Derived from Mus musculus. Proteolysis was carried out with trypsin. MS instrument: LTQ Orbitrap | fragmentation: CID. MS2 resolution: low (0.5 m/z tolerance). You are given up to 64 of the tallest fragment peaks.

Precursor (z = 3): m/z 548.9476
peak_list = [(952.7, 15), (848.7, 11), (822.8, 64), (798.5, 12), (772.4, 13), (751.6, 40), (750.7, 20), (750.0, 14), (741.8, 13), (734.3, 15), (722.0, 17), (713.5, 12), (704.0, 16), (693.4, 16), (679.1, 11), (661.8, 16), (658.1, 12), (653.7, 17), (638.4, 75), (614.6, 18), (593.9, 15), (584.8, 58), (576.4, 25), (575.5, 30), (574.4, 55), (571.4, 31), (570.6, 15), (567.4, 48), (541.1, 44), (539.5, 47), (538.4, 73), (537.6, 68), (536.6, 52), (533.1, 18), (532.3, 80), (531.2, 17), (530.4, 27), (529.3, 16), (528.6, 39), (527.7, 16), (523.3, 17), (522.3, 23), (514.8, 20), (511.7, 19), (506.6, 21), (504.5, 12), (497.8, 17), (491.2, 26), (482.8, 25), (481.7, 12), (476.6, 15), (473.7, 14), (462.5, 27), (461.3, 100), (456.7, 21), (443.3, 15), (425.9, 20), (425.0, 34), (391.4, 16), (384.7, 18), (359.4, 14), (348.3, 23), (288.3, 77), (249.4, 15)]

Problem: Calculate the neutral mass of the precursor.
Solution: 1643.821 Da, found by subtracting 1.00728 from the m/z and multiplying the difference by 3.

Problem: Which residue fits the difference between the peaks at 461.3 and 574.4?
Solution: The distance between the peaks is 113.1, which fits the residue mass of leucine or isoleucine (L/I), 113.1.

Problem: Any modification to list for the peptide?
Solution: Yes, the following: carbamidomethylation on C8.

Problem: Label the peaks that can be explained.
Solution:
461.3 → y4
574.4 → y5 +L
734.3 → y6 +C[+57.0215]
425.0 → y7++ +N
481.7 → y8++ +N
538.4 → y9++ +L
536.6 → b8++
693.4 → b11++ +LSN
750.0 → b12++ +L
443.3 → y4-H2O
462.5 → y4 iso1

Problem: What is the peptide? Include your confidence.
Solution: WHVFLNNC[+57.0215]LSNLK [very high, 99%]

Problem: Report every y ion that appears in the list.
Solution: y4, y5, y6, y7, y8 and y9.

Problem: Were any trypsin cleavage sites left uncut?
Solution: No missed cleavages.